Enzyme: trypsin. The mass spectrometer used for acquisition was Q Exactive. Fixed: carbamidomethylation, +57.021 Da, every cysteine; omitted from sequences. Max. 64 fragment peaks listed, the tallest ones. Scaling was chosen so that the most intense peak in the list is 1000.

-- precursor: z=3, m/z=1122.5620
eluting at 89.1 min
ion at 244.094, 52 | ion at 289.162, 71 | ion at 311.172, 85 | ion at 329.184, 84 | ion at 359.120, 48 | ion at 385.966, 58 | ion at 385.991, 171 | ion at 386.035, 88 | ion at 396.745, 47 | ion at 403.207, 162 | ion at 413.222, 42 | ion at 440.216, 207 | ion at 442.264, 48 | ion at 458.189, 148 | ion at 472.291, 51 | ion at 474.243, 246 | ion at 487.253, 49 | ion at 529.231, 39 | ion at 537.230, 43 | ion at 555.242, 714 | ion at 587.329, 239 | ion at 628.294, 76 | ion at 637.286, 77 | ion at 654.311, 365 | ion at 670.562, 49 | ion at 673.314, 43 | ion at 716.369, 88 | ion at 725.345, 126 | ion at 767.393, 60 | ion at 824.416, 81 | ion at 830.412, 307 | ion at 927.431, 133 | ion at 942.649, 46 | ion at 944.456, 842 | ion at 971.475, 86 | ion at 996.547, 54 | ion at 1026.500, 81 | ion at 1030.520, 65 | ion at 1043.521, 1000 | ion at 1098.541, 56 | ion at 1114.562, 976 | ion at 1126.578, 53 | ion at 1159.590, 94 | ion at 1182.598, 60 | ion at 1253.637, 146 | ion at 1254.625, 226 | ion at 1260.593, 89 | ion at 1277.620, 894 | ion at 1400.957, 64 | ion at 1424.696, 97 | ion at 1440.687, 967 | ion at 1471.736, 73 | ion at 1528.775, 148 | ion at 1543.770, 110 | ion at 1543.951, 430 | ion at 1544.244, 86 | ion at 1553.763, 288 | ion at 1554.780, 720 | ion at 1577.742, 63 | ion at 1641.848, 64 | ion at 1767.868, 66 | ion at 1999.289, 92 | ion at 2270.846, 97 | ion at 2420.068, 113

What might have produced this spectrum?
TINLDDAVFGLPVNEDVIYYAVNNELANNR (99%)

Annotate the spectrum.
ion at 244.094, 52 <internal NE> | ion at 289.162, 71 <y2> | ion at 311.172, 85 <b3-H2O> | ion at 329.184, 84 <b3> | ion at 359.120, 48 <internal NED> | ion at 385.966, 58 <?> | ion at 385.991, 171 <?> | ion at 386.035, 88 <?> | ion at 396.745, 47 <?> | ion at 403.207, 162 <y3> | ion at 413.222, 42 <?> | ion at 440.216, 207 <internal IYY> | ion at 442.264, 48 <b4> | ion at 458.189, 148 <internal NLDD> | ion at 472.291, 51 <?> | ion at 474.243, 246 <y4> | ion at 487.253, 49 <?> | ion at 529.231, 39 <?> | ion at 537.230, 43 <?> | ion at 555.242, 714 <internal PVNED> | ion at 587.329, 239 <y5> | ion at 628.294, 76 <?> | ion at 637.286, 77 <?> | ion at 654.311, 365 <b6-H2O> | ion at 670.562, 49 <?> | ion at 673.314, 43 <?> | ion at 716.369, 88 <y6> | ion at 725.345, 126 <b7-H2O> | ion at 767.393, 60 <?> | ion at 824.416, 81 <b8-H2O> | ion at 830.412, 307 <y7> | ion at 927.431, 133 <y8-NH3> | ion at 942.649, 46 <?> | ion at 944.456, 842 <y8> | ion at 971.475, 86 <b9-H2O> | ion at 996.547, 54 <?> | ion at 1026.500, 81 <y9-NH3> | ion at 1030.520, 65 <?> | ion at 1043.521, 1000 <y9> | ion at 1098.541, 56 <?> | ion at 1114.562, 976 <y10> | ion at 1126.578, 53 <?> | ion at 1159.590, 94 <b11> | ion at 1182.598, 60 <?> | ion at 1253.637, 146 <y22-H2O^2> | ion at 1254.625, 226 <?> | ion at 1260.593, 89 <y11-NH3> | ion at 1277.620, 894 <y11> | ion at 1400.957, 64 <?> | ion at 1424.696, 97 <?> | ion at 1440.687, 967 <y12> | ion at 1471.736, 73 <?> | ion at 1528.775, 148 <?> | ion at 1543.770, 110 <?> | ion at 1543.951, 430 <?> | ion at 1544.244, 86 <?> | ion at 1553.763, 288 <y13> | ion at 1554.780, 720 <?> | ion at 1577.742, 63 <?> | ion at 1641.848, 64 <?> | ion at 1767.868, 66 <y15> | ion at 1999.289, 92 <?> | ion at 2270.846, 97 <?> | ion at 2420.068, 113 <?>

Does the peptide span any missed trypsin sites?
Missed sites: 0.